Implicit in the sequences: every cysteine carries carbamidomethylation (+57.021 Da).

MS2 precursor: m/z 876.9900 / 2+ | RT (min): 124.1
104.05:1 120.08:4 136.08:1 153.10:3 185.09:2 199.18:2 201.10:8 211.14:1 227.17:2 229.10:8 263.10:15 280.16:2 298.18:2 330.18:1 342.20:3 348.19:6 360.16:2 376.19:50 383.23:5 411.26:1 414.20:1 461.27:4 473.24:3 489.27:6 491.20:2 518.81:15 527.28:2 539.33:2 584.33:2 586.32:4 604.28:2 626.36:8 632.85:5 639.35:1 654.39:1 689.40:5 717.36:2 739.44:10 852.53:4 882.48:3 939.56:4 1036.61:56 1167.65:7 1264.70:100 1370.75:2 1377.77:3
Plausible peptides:
1. FDILPMPSIISRPPAV: 99%
Mods: none | Mass error: +0.6 ppm | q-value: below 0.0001
Fragment annotation:
m/z 1264.70: y(12)+
m/z 1036.61: y(10)+
m/z 376.19: b(3)+
m/z 263.10: b(2)+
m/z 518.81: y(10)++
m/z 739.44: y(7)+
m/z 626.36: y(6)+
m/z 201.10: PM-CO internal
m/z 229.10: PM internal
m/z 1167.65: y(11)+
m/z 348.19: a(3)+
m/z 489.27: b(4)+
m/z 632.85: y(12)++
m/z 383.23: y(4)+
m/z 689.40: y(13)++
m/z 120.08: imm F
m/z 461.27: y(9)-H2O++
m/z 939.56: y(9)+
m/z 852.53: y(8)+
m/z 586.32: b(5)+
m/z 1377.77: y(13)+
m/z 342.20: DIL internal
m/z 717.36: b(6)+
m/z 185.09: PS internal
m/z 539.33: y(5)+
m/z 298.18: PSI internal
m/z 227.17: IL internal
m/z 280.16: PSI-H2O internal
m/z 199.18: IL-CO internal
m/z 1370.75: b(12)+
m/z 584.33: y(11)++
m/z 654.39: PSIISR internal
m/z 211.14: LP internal
m/z 639.35: PMPSII internal
m/z 104.05: imm M
m/z 411.26: PSII internal

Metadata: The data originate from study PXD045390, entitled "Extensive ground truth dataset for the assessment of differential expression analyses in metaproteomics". The peptides result from digestion with trypsin. Acquired on Orbitrap Exploris 480 with HCD.